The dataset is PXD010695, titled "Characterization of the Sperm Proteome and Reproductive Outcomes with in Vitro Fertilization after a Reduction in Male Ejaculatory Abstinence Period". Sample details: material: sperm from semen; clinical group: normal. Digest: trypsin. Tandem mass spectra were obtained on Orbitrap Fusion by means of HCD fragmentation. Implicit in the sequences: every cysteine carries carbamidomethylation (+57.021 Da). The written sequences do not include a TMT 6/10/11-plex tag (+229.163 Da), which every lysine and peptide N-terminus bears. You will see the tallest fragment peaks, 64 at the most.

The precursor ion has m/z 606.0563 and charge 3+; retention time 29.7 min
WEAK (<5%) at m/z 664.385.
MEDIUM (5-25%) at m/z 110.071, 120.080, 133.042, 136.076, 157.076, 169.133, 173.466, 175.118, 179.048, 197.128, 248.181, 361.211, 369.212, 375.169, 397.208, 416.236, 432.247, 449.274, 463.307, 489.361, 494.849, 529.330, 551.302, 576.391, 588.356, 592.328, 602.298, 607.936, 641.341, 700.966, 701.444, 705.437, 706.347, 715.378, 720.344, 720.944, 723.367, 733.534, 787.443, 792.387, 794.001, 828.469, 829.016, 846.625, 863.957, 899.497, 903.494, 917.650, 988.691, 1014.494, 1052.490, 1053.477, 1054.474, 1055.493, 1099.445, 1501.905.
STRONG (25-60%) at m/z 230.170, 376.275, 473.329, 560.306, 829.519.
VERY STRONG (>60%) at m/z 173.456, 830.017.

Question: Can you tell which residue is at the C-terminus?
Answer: Lysine, i.e. K.

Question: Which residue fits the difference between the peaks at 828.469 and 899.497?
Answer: Observed difference: 71.028. Matching residue: alanine (A). Residue mass: 71.037.

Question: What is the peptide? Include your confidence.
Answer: {"GEADILAALKK": "99%"}

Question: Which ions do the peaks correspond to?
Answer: {"376.275": "y1 +K", "733.534": "y2 +K", "846.625": "y3 +L", "917.650": "y4 +A", "988.691": "y5 +A", "494.849": "y5++", "607.936": "y7++ +IL", "700.966": "y9++ +AD", "416.236": "b2 +GE", "602.298": "b4 +AD", "715.378": "b5 +I", "828.469": "b6 +L", "899.497": "b7 +A", "720.944": "b10++ +ALK", "230.170": "intact tag"}

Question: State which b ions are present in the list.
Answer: b2, b4, b5, b6, b7 and b10.

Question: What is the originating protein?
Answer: Tripartite motif-containing protein 26 (TRIM26, Q12899), residues 170 to 180.